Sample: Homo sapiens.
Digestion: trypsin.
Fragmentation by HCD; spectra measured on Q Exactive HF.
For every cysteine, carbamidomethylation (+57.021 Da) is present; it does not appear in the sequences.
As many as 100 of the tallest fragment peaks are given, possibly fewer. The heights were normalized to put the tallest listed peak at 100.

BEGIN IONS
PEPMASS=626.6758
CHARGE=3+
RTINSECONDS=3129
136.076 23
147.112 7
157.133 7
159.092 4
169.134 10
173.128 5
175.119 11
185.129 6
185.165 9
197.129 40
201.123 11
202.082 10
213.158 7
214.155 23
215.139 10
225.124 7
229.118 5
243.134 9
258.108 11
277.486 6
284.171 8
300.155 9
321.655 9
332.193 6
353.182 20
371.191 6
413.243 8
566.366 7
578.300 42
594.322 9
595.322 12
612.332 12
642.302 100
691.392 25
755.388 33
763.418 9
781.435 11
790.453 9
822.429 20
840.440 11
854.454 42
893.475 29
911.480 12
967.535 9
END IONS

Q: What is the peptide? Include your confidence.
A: QIQELVEAIVLPM(+15.99)NHK
Match probability: 0.99

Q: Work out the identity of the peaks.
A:
147.112,y1
157.133,int. AI-CO
185.129,int. AI
185.165,int. LV-CO
201.123,int. VE-CO
213.158,int. LV
214.155,a2
215.139,int. EL-CO
225.124,b2-NH3
229.118,int. VE
243.134,int. EL
258.108,int. QE
284.171,y2
300.155,int. VEA
321.655,y5++
353.182,b3-NH3
371.191,int. IQE
578.300,y5-CH4SO
594.322,b5-H2O
612.332,b5
642.302,y5
755.388,y6
790.453,y7-CH4SO
822.429,b7-H2O
840.440,b7
854.454,y7
893.475,b8-H2O
911.480,b8
967.535,y8

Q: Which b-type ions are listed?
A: b5, b7 and b8.

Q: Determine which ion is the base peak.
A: Peak at m/z 642.302, assigned y5: the last 5 residues (PMNHK), charge 1+.